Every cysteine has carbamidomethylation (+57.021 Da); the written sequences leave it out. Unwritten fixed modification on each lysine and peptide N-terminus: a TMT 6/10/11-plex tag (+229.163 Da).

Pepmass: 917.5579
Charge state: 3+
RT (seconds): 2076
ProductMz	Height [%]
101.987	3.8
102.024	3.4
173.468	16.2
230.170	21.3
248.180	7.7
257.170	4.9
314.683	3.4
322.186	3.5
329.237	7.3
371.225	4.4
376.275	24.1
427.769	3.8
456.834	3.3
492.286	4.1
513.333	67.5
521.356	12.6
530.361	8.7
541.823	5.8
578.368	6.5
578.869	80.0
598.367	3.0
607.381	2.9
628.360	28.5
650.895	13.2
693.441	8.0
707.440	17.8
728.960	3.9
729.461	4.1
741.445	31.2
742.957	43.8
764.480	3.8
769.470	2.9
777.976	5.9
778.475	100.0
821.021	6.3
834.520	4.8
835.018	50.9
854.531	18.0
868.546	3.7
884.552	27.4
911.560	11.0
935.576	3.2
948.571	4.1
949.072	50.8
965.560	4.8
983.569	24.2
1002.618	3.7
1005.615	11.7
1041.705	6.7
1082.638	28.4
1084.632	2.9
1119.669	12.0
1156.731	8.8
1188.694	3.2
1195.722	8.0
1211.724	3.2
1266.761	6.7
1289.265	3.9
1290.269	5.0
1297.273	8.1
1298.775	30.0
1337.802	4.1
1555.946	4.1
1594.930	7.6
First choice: VLKLEN(deam)GSLAAIVEIIDHK (confidence 99%)
PTMs: deamidation on N6 | Monoisotopic mass: 2749.6562 Da | Explained intensity: 83% | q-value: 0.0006 | Protein: 60S ribosomal protein L14-like protein (CTHT_0014490, G0S1R0) | Position in protein: 19-37 | Protein's organism: Chaetomium thermophilum | Measured neutral mass: 2749.652 Da | Stretches of unproven order: L2-L4
Annotated peaks: 230.170 cleaved tag; 257.170 y2²⁺; 314.683 y3²⁺; 329.237 b1; 371.225 y4²⁺; 376.275 y1; 427.769 y5²⁺; 456.834 b4²⁺; 492.286 y6²⁺; 513.333 y2; 521.356 b5²⁺; 541.823 y7²⁺; 578.869 b6²⁺; 598.367 y8²⁺; 607.381 b7²⁺; 628.360 y3; 650.895 b8²⁺; 707.440 b9²⁺; 741.445 y4; 742.957 b10²⁺; 778.475 b11²⁺; 835.018 b12²⁺; 854.531 y5; 884.552 b13²⁺; 911.560 parent-H2O³⁺; 949.072 b14²⁺; 965.560 y6-H2O; 983.569 y6; 1005.615 b15²⁺; 1041.705 b5; 1082.638 y7; 1119.669 b17²⁺; 1156.731 b6; 1195.722 y8; 1211.724 y18²⁺; 1266.761 y9; 1337.802 y10; 1555.946 b11; 1594.930 y13

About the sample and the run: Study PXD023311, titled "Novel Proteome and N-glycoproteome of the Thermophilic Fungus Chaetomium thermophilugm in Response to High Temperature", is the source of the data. The origin of the sample is Thermochaetoides thermophila. Recorded for this sample: strain: CGMCC 3.17990; material: mycelium; medium: CCM medium; time: 3 days growth; temperature: 30, 50 and 55 °C mixed in one TMT set; fraction: 11. Protein cleavage by trypsin. Instrument: Q Exactive Plus (fragmentation by HCD).